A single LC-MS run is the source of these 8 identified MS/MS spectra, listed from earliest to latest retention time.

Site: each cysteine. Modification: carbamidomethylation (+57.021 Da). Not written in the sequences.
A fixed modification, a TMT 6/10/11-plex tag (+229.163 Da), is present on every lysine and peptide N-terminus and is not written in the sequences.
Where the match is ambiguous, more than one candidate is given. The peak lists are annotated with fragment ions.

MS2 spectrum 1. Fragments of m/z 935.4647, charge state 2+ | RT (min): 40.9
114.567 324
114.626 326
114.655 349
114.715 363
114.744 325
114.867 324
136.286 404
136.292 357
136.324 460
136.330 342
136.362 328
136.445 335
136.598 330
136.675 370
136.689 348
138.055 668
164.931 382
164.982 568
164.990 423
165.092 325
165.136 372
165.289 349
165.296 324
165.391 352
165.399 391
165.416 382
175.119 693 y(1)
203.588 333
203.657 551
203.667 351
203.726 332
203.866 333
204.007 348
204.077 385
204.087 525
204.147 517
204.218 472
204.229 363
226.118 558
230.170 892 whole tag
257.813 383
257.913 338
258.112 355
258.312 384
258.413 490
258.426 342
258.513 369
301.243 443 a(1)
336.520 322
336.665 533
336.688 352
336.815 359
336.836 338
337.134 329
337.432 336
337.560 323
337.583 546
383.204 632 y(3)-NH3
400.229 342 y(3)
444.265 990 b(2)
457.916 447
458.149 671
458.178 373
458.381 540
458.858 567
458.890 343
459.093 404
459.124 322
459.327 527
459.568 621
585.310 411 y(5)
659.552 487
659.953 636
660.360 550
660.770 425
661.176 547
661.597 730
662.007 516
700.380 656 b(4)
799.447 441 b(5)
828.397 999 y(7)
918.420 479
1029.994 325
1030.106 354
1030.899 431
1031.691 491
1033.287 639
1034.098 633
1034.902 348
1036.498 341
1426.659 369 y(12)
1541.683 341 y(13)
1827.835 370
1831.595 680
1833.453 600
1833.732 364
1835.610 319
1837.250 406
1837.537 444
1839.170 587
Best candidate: VDQQVQDNENAPQR
Match confidence: 90%

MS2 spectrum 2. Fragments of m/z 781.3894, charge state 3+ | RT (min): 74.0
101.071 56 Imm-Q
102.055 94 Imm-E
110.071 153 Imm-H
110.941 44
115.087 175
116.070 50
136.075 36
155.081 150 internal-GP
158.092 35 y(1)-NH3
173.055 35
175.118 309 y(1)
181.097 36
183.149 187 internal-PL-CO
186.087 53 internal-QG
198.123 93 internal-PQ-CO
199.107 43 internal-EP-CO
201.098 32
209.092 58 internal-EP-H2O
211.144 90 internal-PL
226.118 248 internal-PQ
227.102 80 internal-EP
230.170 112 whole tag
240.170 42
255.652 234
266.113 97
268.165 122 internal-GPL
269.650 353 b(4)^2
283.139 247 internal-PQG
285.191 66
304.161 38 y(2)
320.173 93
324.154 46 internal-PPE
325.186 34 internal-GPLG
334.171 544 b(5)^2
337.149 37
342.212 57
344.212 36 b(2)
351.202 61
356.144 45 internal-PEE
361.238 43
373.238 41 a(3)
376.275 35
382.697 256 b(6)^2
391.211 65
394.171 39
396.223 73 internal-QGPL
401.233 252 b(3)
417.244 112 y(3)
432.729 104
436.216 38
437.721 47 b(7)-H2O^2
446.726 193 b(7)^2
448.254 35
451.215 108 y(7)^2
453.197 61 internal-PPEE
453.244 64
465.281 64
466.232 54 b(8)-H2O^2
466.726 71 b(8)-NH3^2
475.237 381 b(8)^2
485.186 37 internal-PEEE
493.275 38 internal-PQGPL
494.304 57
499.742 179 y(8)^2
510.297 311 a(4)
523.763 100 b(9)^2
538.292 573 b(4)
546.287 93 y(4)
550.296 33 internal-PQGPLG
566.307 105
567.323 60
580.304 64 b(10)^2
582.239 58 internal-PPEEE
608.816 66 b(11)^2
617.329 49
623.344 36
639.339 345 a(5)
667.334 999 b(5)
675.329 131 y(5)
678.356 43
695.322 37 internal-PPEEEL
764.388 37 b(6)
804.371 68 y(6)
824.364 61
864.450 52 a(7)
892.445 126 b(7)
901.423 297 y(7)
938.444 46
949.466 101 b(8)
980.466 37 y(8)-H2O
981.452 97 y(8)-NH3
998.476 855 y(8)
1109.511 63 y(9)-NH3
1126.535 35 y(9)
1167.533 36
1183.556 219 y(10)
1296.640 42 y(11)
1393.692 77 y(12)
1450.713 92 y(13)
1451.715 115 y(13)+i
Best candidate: GGGHEPQGPLGQPPEEELER
Match confidence: 99%

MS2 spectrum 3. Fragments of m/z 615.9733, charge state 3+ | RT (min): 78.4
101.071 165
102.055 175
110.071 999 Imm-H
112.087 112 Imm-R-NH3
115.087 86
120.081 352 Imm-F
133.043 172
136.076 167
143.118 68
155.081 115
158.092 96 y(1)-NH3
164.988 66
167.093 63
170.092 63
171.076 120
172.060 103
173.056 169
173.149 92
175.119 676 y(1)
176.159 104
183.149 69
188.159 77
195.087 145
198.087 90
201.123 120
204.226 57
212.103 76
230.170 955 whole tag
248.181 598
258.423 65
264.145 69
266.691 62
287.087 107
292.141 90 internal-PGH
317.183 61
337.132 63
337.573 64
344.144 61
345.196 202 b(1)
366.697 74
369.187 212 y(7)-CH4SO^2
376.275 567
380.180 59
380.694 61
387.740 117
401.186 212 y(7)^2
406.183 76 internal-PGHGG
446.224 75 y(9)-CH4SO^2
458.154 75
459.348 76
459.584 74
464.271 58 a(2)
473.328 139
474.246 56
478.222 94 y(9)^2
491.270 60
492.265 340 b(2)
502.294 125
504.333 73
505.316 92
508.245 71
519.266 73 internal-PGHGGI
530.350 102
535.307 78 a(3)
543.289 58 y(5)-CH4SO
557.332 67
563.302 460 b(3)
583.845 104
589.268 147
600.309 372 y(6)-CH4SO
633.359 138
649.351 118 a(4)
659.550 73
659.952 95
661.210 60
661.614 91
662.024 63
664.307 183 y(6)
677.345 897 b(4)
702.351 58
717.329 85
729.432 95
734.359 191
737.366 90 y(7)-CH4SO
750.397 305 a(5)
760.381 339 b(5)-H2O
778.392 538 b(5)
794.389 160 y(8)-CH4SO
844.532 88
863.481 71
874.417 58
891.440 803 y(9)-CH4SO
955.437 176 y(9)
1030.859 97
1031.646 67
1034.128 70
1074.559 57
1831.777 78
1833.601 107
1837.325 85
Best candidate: DFANTIPGHGGIM[Oxidation]DR
Match confidence: 99%

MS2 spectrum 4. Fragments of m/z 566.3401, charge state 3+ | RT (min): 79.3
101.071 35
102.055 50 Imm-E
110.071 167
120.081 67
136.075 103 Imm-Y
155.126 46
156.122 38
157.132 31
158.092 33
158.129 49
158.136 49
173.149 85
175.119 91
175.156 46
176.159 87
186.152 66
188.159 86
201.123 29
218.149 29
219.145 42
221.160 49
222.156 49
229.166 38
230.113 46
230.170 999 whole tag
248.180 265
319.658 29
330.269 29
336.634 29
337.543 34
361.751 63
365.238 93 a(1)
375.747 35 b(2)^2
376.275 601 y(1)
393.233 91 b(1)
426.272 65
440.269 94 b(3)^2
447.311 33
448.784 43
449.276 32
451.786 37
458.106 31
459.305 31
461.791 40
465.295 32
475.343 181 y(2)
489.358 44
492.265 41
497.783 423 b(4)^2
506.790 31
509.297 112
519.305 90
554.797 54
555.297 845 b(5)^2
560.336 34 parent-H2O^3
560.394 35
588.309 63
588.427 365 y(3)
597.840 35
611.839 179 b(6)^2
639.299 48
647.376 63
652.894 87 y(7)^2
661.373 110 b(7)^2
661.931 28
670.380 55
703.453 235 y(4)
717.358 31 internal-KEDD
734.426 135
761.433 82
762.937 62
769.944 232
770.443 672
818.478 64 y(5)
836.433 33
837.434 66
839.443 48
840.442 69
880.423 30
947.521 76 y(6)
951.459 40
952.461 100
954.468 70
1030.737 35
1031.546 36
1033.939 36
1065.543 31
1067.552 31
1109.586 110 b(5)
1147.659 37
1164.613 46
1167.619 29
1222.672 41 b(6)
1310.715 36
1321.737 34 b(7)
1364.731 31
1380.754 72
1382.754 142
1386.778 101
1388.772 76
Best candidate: YKEDDLVK
Match confidence: 99%

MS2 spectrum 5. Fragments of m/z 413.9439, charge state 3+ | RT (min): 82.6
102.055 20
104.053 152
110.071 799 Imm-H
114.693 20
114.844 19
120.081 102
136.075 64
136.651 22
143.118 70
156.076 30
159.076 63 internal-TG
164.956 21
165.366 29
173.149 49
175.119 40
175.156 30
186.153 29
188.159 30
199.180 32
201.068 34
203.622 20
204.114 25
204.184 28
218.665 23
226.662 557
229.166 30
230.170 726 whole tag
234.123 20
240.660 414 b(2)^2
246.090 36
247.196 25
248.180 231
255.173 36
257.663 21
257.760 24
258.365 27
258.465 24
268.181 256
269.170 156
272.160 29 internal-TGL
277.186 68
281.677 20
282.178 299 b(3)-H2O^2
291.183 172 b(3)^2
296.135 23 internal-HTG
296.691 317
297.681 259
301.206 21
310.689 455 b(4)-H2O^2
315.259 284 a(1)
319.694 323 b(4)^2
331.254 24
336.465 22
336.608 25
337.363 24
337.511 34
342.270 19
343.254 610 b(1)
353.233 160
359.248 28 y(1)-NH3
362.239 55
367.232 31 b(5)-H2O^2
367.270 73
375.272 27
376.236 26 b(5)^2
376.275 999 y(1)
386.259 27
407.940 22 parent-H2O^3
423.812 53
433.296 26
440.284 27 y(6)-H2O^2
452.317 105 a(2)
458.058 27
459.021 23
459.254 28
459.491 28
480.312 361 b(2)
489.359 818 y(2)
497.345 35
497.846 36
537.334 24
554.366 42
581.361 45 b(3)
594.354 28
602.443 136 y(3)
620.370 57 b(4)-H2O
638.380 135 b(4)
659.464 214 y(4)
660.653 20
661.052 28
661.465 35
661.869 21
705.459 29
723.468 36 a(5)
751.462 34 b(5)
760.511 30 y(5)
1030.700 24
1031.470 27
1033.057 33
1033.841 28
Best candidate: IHTGLLK
Match confidence: 99%

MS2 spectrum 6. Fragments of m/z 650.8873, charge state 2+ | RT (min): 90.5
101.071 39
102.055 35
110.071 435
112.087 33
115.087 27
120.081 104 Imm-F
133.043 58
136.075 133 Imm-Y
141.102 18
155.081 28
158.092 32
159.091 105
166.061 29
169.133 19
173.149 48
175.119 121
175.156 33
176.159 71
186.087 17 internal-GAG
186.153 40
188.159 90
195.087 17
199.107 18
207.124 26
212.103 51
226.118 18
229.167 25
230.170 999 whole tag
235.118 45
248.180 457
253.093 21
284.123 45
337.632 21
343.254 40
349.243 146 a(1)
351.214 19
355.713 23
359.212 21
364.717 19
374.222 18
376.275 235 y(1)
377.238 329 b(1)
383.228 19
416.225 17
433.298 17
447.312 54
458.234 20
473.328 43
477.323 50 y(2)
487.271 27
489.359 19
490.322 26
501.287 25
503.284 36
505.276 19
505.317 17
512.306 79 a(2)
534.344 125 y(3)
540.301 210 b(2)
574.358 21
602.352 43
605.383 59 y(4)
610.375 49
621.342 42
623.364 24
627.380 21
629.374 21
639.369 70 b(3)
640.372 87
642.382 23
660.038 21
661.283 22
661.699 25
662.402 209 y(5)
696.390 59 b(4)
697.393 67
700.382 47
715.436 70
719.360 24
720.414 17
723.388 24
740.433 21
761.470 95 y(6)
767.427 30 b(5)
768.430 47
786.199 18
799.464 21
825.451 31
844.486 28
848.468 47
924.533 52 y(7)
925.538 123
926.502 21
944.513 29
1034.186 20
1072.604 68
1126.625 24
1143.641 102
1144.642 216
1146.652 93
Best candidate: FYVGAGTK
Match confidence: 99%

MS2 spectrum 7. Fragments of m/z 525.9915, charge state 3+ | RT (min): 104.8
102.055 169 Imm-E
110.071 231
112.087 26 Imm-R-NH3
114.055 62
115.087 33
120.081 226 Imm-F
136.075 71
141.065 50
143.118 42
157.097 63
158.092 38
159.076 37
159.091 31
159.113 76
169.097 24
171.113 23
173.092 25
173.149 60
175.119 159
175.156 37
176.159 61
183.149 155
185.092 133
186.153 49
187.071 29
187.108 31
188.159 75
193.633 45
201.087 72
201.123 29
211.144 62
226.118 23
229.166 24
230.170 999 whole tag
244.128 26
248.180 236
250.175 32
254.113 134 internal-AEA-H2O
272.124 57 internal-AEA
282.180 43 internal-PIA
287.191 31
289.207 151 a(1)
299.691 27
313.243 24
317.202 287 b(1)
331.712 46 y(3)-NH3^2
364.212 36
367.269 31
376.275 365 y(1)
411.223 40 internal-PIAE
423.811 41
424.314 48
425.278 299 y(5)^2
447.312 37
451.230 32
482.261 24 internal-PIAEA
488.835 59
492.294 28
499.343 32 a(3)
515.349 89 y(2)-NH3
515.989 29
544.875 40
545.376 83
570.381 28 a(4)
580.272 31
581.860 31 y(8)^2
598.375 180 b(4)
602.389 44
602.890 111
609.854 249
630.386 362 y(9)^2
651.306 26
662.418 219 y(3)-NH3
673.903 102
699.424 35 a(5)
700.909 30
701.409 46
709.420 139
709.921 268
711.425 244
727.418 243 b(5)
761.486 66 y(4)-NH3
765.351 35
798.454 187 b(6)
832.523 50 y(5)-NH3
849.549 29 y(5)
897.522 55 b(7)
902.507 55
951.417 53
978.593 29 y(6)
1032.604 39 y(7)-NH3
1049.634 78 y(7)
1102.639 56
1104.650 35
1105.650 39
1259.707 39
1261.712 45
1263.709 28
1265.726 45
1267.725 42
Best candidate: SPIAEAVFRK
Match confidence: 99%

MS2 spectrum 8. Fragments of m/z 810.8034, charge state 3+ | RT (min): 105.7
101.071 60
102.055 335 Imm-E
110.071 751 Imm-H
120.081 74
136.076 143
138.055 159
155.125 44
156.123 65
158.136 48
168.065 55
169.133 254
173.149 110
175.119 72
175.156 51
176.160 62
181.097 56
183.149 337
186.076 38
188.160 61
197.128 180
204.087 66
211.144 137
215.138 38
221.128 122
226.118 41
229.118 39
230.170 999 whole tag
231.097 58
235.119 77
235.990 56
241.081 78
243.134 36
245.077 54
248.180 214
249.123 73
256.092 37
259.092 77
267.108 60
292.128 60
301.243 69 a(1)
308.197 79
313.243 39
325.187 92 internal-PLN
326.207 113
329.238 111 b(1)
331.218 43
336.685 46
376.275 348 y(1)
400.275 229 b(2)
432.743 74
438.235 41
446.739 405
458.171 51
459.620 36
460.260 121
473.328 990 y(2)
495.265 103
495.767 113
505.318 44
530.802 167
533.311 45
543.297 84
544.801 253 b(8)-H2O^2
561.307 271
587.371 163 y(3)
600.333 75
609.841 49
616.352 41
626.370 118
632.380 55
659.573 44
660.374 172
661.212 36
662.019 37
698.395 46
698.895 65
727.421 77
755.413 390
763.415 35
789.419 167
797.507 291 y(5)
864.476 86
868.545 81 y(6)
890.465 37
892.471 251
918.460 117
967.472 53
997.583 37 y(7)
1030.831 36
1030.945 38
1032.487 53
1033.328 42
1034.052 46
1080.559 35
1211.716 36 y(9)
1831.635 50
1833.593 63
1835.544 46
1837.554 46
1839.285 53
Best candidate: VALEEHPTLLTEAPLNPK
Match confidence: 99%

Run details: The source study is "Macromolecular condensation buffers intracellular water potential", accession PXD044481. organism=Mus musculus. Primary mouse lung fibroblasts were adapted for two weeks to different temperatures and medium osmolarities to study proteome and phosphoproteome adaptation to changes in water potential. Ten samples (five conditions in duplicate) were TMT-labelled, pooled and fractionated. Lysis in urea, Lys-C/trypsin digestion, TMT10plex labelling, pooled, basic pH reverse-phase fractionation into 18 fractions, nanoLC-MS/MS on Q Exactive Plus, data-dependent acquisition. The sample: material: primary lung fibroblasts; tmt channels: control, hypoosmotic, hyperosmotic, low temperature, high temperature (duplicates) mixed in one run. Peptides were produced with trypsin as the protease. The method of fragmentation was HCD.